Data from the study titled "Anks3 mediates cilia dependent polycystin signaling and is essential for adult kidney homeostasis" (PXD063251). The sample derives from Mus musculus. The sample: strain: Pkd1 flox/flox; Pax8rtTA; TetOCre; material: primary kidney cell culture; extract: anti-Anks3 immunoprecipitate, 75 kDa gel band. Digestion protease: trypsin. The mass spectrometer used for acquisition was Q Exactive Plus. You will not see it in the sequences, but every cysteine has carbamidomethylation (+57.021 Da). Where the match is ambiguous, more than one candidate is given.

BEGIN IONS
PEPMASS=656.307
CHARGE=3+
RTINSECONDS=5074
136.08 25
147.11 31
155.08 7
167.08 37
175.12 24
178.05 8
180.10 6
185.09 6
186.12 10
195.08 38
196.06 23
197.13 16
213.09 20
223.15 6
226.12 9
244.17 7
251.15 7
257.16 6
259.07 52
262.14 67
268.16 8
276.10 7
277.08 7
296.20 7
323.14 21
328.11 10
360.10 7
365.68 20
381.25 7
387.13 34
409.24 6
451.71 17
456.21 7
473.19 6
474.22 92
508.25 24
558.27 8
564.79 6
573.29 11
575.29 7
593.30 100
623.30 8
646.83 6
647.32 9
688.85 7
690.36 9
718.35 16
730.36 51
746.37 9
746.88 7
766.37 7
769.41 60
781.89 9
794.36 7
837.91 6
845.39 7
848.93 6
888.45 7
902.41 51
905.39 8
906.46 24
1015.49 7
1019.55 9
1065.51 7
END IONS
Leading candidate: EM[Oxidation]QADDELLHPVVPDDK
Posterior probability: 99%
Modified residues: oxidation on M2
Molecular formula: C83H131N21O32S
Theoretical neutral mass: 1965.8990 Da
From protein: Serine/threonine-protein kinase RIO2 (Riok2, Q8BHT4)
Protein positions: 308-324
Species: Mus musculus
Order not fixed by the main ion series: E1-M2, D6-L8, P11-V12, P14-D15
Explained peaks:
mz,ion
147.11,y1
197.13,int PV
213.09,b2-64
223.15,int LH-28
251.15,int LH
259.07,b2-18
262.14,y2
276.10,int M[Oxidation]Q
277.08,b2
296.20,int PVV
328.11,int PDD
360.10,int DDE
387.13,b3-18
456.21,y4-18
473.19,int DDEL
474.22,y4
573.29,y5
623.30,int PVVPDD
688.85,y12^2
746.37,y13^2
769.41,y7
781.89,y14^2
888.45,y8-18
906.46,y8
1019.55,y9